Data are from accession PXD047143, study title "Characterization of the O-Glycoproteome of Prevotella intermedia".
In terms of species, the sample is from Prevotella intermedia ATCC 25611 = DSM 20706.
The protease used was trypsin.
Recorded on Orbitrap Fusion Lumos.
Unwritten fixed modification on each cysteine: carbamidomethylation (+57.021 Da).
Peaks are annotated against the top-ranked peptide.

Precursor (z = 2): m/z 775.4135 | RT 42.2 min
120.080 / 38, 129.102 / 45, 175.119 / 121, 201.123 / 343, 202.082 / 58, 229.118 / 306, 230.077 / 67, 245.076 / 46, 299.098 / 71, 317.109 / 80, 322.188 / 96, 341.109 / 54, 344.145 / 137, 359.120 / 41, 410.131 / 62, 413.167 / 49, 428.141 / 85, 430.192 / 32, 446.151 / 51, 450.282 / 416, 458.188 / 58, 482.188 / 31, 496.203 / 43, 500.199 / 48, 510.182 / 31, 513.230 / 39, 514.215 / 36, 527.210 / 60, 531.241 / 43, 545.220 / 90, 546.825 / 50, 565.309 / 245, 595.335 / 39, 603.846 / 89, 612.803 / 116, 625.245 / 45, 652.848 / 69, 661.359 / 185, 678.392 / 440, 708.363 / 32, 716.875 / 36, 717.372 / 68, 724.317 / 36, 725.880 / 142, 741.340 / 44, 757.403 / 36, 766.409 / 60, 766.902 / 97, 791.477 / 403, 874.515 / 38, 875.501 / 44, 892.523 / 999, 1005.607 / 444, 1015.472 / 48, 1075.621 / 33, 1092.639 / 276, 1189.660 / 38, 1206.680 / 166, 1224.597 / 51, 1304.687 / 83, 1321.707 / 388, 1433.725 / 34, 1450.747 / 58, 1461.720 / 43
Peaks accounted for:
* 175.119 = y1+ +R
* 322.188 = y2+ +F
* 450.282 = y3+ +K
* 565.309 = y4+ +D
* 678.392 = y5+ +L
* 791.477 = y6+ +I
* 892.523 = y7+ +T
* 1005.607 = y8+ +L
* 1092.639 = y9+ +S
* 546.825 = y9++
* 1206.680 = y10+ +N
* 603.846 = y10++
* 1321.707 = y11+ +D
* 661.359 = y11++
* 1450.747 = y12+ +E
* 725.880 = y12++
* 229.118 = b2+ +VE
* 344.145 = b3+ +D
* 458.188 = b4+ +N
* 545.220 = b5+ +S
* 874.515 = y7-H2O+
* 875.501 = y7-NH3+
* 1075.621 = y9-NH3+
* 1189.660 = y10-NH3+
* 595.335 = y10-NH3++
* 1304.687 = y11-NH3+
* 652.848 = y11-NH3++
* 1433.725 = y12-NH3+
* 716.875 = y12-H2O++
* 717.372 = y12-NH3++
* 527.210 = b5-H2O+
* 741.340 = b7-H2O+
* 201.123 = a2+
* 430.192 = a4+
* 766.409 = precursor-H2O++
* 766.902 = precursor-NH3++
* 202.082 = int(NS)
* 230.077 = int(DN)
* 245.076 = int(ED)
* 299.098 = int(DNS-H2O)
* 317.109 = int(DNS)
* 341.109 = int(EDN-H2O)
* 359.120 = int(EDN)
* 446.151 = int(EDNS)
* 120.080 = immonium F
Ranked matches:
1. VEDNSLTILDKFR, probability 99%
Formula: C68H112N18O23
Error: -1.5 ppm
Intensity explained: 88%
Bonds covered: 12 of 12
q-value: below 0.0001
Measured neutral mass: 1548.812 Da
Stretches of unproven order: none